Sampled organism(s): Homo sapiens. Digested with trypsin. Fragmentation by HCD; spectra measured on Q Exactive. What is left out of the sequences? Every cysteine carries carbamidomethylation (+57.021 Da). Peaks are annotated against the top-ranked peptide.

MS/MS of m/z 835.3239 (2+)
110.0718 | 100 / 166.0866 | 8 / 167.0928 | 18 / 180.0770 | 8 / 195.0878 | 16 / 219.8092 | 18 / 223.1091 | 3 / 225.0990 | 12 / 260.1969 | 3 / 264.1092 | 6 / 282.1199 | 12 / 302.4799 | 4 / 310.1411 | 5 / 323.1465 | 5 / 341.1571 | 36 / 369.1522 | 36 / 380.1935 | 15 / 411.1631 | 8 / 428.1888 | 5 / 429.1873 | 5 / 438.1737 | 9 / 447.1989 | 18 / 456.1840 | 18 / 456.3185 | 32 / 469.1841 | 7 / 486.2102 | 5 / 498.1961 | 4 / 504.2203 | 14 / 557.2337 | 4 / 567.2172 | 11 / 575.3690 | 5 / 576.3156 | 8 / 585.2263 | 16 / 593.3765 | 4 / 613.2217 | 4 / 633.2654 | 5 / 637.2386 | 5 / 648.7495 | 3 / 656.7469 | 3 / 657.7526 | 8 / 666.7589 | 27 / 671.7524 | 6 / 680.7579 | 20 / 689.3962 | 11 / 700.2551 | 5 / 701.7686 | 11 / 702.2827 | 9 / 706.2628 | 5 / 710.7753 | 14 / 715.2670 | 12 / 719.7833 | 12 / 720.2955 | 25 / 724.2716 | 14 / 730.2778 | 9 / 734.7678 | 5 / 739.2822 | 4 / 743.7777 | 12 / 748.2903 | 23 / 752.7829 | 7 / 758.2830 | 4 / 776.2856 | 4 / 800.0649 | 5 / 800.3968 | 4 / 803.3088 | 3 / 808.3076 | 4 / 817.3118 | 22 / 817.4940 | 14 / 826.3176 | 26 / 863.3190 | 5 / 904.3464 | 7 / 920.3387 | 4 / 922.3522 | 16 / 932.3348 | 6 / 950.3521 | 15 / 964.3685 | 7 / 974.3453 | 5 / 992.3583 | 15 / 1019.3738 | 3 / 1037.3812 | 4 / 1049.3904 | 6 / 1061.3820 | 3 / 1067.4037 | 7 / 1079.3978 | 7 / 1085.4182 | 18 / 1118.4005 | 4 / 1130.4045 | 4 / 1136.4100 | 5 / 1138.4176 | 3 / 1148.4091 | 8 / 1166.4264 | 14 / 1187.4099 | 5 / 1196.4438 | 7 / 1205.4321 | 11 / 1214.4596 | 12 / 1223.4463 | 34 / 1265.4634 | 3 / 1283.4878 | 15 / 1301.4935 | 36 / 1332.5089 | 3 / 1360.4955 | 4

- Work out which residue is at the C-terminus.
  F = phenylalanine.

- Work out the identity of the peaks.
  166.09: y1
223.11: y2
310.14: y3
447.20: y4
504.22: y5
633.27: y6
720.30: y7
922.35: y9
1085.42: y10
1214.46: y11
1301.49: y12
719.78: y13++
369.15: b4
456.18: b5
585.23: b6
748.29: b7
950.35: b9
1037.38: b10
1166.43: b11
1223.45: b12
1360.50: b13
680.76: b13++
724.27: b14++
752.78: b15++
429.19: y4-H2O
486.21: y5-H2O
702.28: y7-H2O
904.35: y9-H2O
1067.40: y10-H2O
1196.44: y11-H2O
1283.49: y12-H2O
710.78: y13-H2O++
739.28: y14-H2O++
438.17: b5-H2O
567.22: b6-H2O
730.28: b7-H2O
817.31: b8-H2O
932.33: b9-H2O
1019.37: b10-H2O
1148.41: b11-H2O
1205.43: b12-H2O
671.75: b13-H2O++
715.27: b14-H2O++
743.78: b15-H2O++
341.16: a4
428.19: a5
557.23: a6
1332.51: a13
826.32: precursor-H2O++
167.09: GH-CO internal
195.09: GH internal
225.10: HS internal
264.11: SGH-H2O internal
282.12: SGH internal
411.16: GHSE internal
110.07: immonium H

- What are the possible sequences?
  SSGHSEYSDSEGHSGF (99%)